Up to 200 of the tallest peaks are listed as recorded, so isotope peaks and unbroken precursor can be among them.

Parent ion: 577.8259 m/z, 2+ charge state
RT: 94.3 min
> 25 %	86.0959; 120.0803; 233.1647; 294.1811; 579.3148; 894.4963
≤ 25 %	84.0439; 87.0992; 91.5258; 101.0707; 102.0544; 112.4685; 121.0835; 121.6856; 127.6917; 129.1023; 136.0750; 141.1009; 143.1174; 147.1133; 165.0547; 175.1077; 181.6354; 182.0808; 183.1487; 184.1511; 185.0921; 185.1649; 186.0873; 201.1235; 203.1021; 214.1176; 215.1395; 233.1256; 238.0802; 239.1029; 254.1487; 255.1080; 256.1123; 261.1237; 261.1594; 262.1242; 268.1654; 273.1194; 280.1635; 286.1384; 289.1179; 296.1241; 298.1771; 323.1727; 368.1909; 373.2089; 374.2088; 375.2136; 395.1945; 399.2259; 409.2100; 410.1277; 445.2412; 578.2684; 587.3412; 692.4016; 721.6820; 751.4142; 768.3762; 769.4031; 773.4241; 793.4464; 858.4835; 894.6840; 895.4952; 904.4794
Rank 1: FITTIGIDFK
Estimated probability: 0.99
Mods: none
Elemental formula: C56H87N11O15
Theoretical neutral mass: 1153.6383 Da
Precursor error: -0.9 ppm
Matched intensity: 61%
Bond coverage: 6 of 9
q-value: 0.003
Neutral mass: 1153.637 Da
Peptide ends: one end was not made by the enzyme
Order not fixed by the main ion series: F1-I2, I5-I7
Interpreted peaks:
a2	233.1647
y8	894.4963
F immonium	120.0803
L/I immonium	86.0959
y2	294.1811
y6	692.4016
b2	261.1594
y7	793.4464
y3	409.2100
int TTIG	373.2089
int GID	286.1384
y8 iso1	895.4952
y1	147.1133
y1-18	129.1023
int TT-18	185.0921
b4-18	445.2412
int IT	215.1395
int IGID	399.2259
int TT	203.1021
int TT-28	175.1077
F immonium iso1	121.0835
L/I immonium iso1	87.0992

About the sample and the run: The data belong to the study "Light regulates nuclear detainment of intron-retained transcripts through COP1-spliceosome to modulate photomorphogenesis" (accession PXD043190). The sample was sourced from Arabidopsis thaliana. Conditions of this sample: genotype: DCS2 overexpression (YFP tag); treatment: immunoprecipitation bait DCS2 (YFP tag). Proteolytic enzyme: trypsin. Data were collected with HCD fragmentation on Orbitrap Fusion.